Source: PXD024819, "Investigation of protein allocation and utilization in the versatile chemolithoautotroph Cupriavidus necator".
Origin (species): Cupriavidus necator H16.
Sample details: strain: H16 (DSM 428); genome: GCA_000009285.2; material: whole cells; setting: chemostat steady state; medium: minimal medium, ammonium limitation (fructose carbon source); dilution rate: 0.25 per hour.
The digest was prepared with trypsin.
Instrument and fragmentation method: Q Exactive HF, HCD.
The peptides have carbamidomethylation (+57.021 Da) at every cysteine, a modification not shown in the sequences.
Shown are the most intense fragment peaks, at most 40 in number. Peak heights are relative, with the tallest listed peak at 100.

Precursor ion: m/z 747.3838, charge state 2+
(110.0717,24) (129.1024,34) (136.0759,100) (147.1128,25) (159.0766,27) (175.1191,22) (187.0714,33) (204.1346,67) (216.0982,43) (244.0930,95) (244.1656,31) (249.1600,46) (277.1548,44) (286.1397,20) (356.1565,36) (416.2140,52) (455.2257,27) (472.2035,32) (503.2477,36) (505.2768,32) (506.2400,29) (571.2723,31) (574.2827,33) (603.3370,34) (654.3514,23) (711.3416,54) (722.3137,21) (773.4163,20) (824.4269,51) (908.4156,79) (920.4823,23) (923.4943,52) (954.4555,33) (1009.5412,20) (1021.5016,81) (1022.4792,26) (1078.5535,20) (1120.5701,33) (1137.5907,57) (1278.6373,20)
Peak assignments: 244.0930 b(3); 204.1346 y(2); 1137.5907 y(11); 711.3416 y(7); 416.2140 y(4); 923.4943 y(9); 824.4269 y(8); 216.0982 a(3); 503.2477 y(5); 129.1024 y(1)-H2O; 1120.5701 y(11)-NH3; 187.0714 b(2); 574.2827 y(6); 472.2035 b(5); 571.2723 b(6); 159.0766 a(2); 147.1128 y(1); 110.0717 immonium H; 920.4823 b(9); 654.3514 y(13)^2; 286.1397 internal GLD; 1078.5535 b(11)
Leading candidate: DAGLDVVLHASPDGK, 0.99
Mods: none; Molecular formula: C64H104N18O23; Theoretical neutral mass: 1492.7522 Da; Mass error: +0.6 ppm; Explained intensity: 55%; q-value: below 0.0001; Protein's organism: Cupriavidus necator; Precursor neutral mass: 1492.753 Da